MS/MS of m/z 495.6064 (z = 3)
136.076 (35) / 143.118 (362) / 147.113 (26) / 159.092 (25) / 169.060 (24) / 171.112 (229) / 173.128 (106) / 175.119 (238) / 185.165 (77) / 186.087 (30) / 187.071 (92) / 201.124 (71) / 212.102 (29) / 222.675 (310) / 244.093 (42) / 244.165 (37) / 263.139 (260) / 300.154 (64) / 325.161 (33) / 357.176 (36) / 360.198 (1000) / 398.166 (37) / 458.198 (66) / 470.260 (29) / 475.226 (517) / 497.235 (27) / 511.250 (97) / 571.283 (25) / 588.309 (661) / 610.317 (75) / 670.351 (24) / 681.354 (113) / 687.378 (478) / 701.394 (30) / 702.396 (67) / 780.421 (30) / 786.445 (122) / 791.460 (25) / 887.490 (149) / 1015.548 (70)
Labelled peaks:
ion	m/z
y1	175.119
y3	360.198
y4	475.226
y5	588.309
y6	687.378
y7	786.445
y8	887.490
y10	1015.548
b2	171.112
b5	470.260
y4-NH3	458.198
y5-NH3	571.283
y6-NH3	670.351
b8-H2O	681.354
b9-H2O	780.421
a2	143.118
internal GE-H2O	169.060
internal TV-CO	173.128
internal GQ	186.087
internal GE	187.071
internal TV	201.124
internal GEG	244.093
internal LGE	300.154
internal LGEG	357.176
Best match: AVLGEGATVVLDGQR - 99%
Calculated monoisotopic mass: 1483.7995 Da
Error: -1.4 ppm
Backbone bonds with an ion: 9 of 14
Protein match: Epimerase family protein slr1223 family (KK1_021901, A0A151TMM2)
Organism: Cajanus cajan
Measured neutral mass: 1483.797 Da

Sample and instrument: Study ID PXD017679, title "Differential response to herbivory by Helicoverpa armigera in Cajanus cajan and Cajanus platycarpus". The material is from Cajanus cajan. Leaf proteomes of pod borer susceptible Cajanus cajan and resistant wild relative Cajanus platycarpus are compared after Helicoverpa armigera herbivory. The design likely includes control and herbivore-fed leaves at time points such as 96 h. Conditions of this sample: material: leaf. Proteolysis was carried out with trypsin. Run on Q Exactive HF.